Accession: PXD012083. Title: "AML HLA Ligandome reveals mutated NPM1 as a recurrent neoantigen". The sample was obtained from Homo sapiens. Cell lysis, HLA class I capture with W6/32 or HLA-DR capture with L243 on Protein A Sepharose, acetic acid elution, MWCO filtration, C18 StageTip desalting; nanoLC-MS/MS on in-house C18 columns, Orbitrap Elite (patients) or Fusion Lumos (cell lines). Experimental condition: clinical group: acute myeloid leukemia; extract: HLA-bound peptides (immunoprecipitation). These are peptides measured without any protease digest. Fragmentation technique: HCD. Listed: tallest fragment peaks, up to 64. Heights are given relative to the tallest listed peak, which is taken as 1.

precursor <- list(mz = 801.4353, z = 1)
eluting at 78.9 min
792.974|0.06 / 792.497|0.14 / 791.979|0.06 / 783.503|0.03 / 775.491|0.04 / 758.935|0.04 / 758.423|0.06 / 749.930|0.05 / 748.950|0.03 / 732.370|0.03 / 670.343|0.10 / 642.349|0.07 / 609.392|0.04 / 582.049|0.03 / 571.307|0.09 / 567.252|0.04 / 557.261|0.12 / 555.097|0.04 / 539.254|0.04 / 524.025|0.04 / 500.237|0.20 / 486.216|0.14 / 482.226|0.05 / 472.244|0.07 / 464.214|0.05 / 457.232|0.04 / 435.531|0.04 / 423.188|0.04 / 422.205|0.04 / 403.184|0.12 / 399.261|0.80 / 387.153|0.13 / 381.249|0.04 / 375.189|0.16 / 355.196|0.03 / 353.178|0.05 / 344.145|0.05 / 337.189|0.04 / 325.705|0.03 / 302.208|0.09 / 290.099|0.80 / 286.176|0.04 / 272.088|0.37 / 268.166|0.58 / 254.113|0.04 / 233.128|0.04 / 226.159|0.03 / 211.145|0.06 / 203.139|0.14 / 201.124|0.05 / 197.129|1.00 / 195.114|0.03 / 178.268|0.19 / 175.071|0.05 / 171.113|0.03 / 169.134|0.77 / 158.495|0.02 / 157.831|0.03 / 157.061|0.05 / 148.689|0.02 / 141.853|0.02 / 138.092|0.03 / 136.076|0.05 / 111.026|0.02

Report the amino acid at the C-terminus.
L/I, that is, leucine or isoleucine.

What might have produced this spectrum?
1) SSDLPVAL (0.99)

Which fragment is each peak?
mz,ion
399.26,y4
290.10,b3
268.17,PVA internal
500.24,b5
375.19,a4
203.14,y2
403.18,b4
670.34,b7
302.21,y3
642.35,a7
472.24,a5
482.23,b5-H2O
175.07,b2
381.25,y4-H2O

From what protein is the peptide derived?
CDK-activating kinase assembly factor MAT1 (MNAT1, P51948), residues 189 to 196.